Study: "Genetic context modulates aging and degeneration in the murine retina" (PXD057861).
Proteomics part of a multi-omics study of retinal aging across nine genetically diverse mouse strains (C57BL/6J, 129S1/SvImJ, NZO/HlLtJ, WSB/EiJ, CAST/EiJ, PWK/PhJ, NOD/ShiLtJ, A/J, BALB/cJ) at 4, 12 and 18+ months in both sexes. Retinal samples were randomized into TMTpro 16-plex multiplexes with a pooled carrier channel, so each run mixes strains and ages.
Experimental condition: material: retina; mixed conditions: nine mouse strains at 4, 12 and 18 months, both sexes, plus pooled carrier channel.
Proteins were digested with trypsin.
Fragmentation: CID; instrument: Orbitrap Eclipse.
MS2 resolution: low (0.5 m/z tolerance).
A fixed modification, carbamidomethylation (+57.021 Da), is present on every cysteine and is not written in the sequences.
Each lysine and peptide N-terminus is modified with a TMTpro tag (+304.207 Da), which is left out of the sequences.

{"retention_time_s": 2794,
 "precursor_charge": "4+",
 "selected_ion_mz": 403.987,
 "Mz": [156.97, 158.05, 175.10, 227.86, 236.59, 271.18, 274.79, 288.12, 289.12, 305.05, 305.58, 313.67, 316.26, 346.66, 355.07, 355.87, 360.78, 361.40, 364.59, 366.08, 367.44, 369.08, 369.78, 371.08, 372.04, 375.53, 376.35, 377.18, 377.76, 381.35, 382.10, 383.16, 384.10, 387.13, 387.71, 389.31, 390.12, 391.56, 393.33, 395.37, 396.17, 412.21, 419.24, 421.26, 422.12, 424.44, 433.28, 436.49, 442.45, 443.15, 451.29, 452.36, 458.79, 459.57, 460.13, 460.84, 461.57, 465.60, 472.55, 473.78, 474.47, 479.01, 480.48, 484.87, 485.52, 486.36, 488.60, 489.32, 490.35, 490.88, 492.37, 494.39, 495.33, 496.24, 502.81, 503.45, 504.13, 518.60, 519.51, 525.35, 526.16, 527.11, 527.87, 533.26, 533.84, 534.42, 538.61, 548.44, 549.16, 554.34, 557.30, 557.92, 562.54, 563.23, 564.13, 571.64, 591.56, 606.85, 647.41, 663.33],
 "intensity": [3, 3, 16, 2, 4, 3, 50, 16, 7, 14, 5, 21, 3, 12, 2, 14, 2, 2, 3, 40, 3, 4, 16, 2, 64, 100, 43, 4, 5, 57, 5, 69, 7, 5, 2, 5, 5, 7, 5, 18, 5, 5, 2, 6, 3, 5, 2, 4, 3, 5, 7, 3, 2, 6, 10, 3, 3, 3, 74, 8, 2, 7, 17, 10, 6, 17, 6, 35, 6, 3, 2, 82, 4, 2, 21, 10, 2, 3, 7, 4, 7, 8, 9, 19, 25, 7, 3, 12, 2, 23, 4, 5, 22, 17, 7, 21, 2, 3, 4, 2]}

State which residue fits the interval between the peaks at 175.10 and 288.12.
A residue mass of 113.08, that of leucine or isoleucine (L/I), matches the observed gap of 113.02.

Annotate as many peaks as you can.
y1 = 175.10 | y2 = 288.12 | y4 = 472.55 | y8^2 = 494.39 | b2 = 489.32 | b3^2 = 313.67 | b6^2 = 502.81 | b7^2 = 571.64 | b7^3 = 381.35 | b10^3 = 480.48 | y3-H2O = 383.16 | y3-H2O+i = 384.10 | b2+i = 490.35

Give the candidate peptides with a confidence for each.
1. AIHTNYHALLR (confident)

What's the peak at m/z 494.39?
m/z: 494.39 | Ion: y8^2 | Description: the last 8 residues (TNYHALLR), charge 2+